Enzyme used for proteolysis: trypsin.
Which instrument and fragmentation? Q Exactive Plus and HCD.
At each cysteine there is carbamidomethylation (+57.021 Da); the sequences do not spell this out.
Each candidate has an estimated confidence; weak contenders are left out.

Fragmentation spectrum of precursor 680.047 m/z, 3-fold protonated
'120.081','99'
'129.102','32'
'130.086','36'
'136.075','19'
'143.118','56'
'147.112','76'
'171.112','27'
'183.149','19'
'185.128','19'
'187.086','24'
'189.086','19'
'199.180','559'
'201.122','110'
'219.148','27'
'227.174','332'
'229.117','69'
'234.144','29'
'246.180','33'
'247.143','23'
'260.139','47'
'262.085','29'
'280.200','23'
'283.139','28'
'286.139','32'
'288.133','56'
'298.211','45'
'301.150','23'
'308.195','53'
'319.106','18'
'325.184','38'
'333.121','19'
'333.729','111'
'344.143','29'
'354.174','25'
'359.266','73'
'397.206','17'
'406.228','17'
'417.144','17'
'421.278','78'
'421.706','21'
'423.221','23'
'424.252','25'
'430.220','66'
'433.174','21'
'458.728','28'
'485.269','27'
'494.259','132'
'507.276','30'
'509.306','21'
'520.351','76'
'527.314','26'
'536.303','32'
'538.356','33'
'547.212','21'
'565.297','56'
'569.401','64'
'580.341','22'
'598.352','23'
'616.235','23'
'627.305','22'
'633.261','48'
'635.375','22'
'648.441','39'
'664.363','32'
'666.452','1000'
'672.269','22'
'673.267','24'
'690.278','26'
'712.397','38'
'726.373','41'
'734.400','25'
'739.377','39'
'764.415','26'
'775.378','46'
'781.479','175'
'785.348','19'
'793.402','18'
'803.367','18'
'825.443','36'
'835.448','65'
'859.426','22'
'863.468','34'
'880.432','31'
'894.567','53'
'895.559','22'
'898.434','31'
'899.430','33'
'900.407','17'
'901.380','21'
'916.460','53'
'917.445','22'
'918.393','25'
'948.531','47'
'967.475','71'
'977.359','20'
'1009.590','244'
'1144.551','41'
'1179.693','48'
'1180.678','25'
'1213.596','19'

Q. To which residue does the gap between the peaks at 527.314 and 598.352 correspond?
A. The spacing of 71.038 matches alanine (A), whose residue mass is 71.037.

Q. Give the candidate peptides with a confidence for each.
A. IIAGTAANM[Oxidation]GIDIDPPILVK (0.99)

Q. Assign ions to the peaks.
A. y_1-H2O (129.102), y_1-NH3 (130.086), internal-GI-CO (143.118), y_1 (147.112), internal-GI (171.112), internal-IA (185.128), a_2 (199.180), internal-ID-CO (201.122), b_2 (227.174), internal-ID (229.117), y_2 (246.180), internal-NM[Oxidation] (262.085), b_3-H2O (280.200), internal-GID (286.139), b_3 (298.211), internal-AGTA (301.150), internal-PPI (308.195), internal-NM[Oxidation]G (319.106), internal-ANM[Oxidation] (333.121), y_6++ (333.729), internal-DID (344.143), y_3 (359.266), internal-PPIL (421.278), internal-IDPP (423.221), internal-M[Oxidation]GID (433.174), b_6-H2O (509.306), internal-PPILV (520.351), b_6 (527.314), y_5 (569.401), b_7-H2O (580.341), b_7 (598.352), y_6 (666.452), b_8 (712.397), y_7 (781.479), b_9 (859.426), y_8 (894.567), b_10-H2O (898.434), b_10-NH3 (899.430), b_10 (916.460), y_9 (1009.590), y_11 (1179.693)
Apparently also in the isolation window: TWADSPGDM[Oxidation]ILTNLTTGTK, charge 3, m/z 680.00; its peaks: b_2 (288.133), y_4 (406.228), y_5 (507.276), y_7 (734.400), y_8 (835.448), y_9 (948.531), b_9 (977.359)